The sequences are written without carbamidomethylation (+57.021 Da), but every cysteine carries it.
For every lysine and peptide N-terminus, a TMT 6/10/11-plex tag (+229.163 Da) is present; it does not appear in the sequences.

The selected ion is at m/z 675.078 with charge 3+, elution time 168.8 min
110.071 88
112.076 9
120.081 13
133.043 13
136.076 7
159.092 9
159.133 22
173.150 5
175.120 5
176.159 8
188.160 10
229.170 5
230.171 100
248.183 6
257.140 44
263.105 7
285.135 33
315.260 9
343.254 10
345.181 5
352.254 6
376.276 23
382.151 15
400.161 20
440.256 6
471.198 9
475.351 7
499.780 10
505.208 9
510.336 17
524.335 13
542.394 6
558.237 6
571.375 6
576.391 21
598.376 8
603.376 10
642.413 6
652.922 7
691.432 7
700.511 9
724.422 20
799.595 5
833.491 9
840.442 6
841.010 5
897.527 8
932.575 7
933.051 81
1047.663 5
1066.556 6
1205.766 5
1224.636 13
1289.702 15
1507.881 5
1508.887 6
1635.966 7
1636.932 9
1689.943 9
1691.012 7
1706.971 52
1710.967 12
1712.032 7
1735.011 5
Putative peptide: LKVPEWVDTVK + a sodium ion in place of a proton (+21.982 Da) (site open) - 90%
Species: Mus musculus
Precursor neutral mass: 2022.212 Da
Peak identities: Imm-W = 159.09; intact tag = 230.17; a1+ = 315.26; b1+ = 343.25; y1+ = 376.28; y2+ = 475.35; b5++ = 524.34; y3+ = 576.39; y4+ = 691.43; b2+ = 700.51; b8++ = 724.42; b3+ = 799.60; b5+ = 1047.66; y8+ = 1224.64

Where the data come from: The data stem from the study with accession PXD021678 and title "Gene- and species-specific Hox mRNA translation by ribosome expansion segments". The sample material stems from Mus musculus. Conditions of this sample: strain: C3H/10T1/2; material: cell lysate; extract: 4xS1m aptamer RNA pulldown, RNase A eluate. The proteins were cleaved with trypsin. Which instrument and fragmentation? LTQ Orbitrap Elite and HCD.